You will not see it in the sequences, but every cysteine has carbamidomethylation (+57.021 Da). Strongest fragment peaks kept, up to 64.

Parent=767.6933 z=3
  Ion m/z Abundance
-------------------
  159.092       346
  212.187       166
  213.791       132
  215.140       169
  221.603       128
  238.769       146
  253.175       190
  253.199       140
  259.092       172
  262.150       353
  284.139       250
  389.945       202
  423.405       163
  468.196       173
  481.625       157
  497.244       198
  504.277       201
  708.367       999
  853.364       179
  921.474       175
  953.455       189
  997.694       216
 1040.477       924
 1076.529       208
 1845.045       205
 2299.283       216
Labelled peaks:
159.092 W immonium
259.092 b2+
262.150 y2+
284.139 int(PW)
504.277 y4+
708.367 y6+
953.455 y8+
1040.477 y9+
Best match: EEMYVPWAAALSNMGFLESR, 90%
Modifications: none | Formula: C103H153N25O31S2 | Calculated mass: 2300.0606 Da | Organism: Nematostella vectensis | Measured neutral mass: 2300.058 Da | Stretches of unproven order: M3-L11, N13-M14, G15-F16, L17-E18, S19-R20

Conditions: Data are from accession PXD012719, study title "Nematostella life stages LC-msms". Sample from Nematostella vectensis. Digestion was done with trypsin. Acquisition was done on Q Exactive. These are deconvoluted peaks, so an ion of higher charge, the precursor included, can appear at its 1+ m/z.